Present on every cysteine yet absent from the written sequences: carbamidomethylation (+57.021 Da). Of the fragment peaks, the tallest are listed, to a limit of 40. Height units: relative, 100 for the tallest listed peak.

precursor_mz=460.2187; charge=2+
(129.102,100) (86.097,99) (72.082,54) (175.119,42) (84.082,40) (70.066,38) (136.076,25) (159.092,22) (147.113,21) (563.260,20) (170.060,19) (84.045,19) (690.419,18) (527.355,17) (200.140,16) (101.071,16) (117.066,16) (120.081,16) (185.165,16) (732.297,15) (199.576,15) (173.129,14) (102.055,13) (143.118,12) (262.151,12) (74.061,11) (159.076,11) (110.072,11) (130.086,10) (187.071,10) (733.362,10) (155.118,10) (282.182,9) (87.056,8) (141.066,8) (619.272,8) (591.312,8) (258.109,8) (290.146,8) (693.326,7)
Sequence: GEAVCLDR
Match confidence: near certain
Alternatives: none in contention
Explained intensity: 35%
Cleavages seen: 5 of 7
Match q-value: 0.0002
Precursor neutral mass: 918.423 Da
Order not fixed by the main ion series: G1-E2, C5-L6
Peaks accounted for: Imm-V = 72.082; Imm-E-H2O = 84.045; Imm-L/I = 86.097; Imm-E = 102.055; a2 = 159.076; y1 = 175.119; b2 = 187.071; b3 = 258.109; y2 = 290.146; y4 = 563.260; y6 = 733.362

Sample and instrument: The analysed material came from Schistosoma mansoni. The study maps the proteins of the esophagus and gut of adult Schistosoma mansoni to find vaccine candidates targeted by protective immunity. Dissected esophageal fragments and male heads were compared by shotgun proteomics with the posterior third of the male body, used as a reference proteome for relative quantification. Recorded for this sample: material: esophageal fragment; time: adult, 45 days after mouse infection. Protein digestion was performed with trypsin.